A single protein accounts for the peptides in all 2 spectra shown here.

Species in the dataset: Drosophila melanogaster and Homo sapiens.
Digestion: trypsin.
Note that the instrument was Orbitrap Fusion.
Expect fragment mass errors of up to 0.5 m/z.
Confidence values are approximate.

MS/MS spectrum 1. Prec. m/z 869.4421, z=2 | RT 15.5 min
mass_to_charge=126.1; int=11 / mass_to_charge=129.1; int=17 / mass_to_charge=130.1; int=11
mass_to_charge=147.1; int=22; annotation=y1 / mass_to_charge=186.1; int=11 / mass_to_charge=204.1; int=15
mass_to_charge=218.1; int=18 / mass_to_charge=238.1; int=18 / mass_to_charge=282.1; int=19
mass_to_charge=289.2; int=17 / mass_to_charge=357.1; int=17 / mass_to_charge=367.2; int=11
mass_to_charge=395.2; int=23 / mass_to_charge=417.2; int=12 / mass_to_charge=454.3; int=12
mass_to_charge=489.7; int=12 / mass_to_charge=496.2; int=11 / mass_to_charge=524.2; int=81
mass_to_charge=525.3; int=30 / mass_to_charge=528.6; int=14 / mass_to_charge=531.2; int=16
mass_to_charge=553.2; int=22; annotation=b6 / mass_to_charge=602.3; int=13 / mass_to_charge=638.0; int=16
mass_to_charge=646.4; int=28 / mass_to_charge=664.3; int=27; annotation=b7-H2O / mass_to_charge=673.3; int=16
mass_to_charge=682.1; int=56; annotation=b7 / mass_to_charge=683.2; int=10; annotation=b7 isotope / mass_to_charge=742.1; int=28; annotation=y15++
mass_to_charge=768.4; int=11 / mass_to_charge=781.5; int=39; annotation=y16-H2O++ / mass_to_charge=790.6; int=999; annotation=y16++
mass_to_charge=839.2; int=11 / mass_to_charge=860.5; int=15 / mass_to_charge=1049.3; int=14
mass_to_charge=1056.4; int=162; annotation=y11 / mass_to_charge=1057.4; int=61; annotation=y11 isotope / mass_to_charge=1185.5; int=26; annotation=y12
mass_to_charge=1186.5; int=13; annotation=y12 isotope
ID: GTPPSLEPTNAAANQAAK
Confidence: very high

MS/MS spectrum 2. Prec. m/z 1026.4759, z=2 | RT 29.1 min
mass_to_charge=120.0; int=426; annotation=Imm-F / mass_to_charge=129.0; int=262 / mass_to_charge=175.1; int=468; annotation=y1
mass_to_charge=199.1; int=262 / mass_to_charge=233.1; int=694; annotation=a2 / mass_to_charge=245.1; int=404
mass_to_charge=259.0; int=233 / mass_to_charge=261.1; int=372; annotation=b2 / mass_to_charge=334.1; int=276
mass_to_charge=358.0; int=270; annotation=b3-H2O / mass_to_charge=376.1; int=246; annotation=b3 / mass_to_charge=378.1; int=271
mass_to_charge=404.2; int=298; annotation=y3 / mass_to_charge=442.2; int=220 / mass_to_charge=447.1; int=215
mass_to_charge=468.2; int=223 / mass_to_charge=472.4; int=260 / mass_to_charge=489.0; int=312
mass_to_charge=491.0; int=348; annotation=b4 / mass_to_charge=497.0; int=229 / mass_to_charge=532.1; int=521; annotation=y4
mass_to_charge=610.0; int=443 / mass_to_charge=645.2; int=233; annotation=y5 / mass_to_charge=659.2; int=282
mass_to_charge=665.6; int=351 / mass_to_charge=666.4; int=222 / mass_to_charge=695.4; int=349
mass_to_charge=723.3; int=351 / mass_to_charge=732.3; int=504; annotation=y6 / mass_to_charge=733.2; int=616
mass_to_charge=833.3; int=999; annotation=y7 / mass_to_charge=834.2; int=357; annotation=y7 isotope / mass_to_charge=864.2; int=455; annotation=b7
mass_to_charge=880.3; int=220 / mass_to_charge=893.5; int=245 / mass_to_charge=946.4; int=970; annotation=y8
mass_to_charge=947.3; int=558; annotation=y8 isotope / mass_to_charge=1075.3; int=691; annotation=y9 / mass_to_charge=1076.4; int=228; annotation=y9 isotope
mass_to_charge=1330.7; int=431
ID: LFDDEEDLEITSLQNDR
Confidence: very high

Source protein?
GM06687p (Lint-1, Q95S76, Drosophila melanogaster).

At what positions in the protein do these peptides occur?
LFDDEEDLEITSLQNDR (292-308), GTPPSLEPTNAAANQAAK (318-335).

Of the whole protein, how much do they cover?
Out of 602 residues, 35; that is 6%.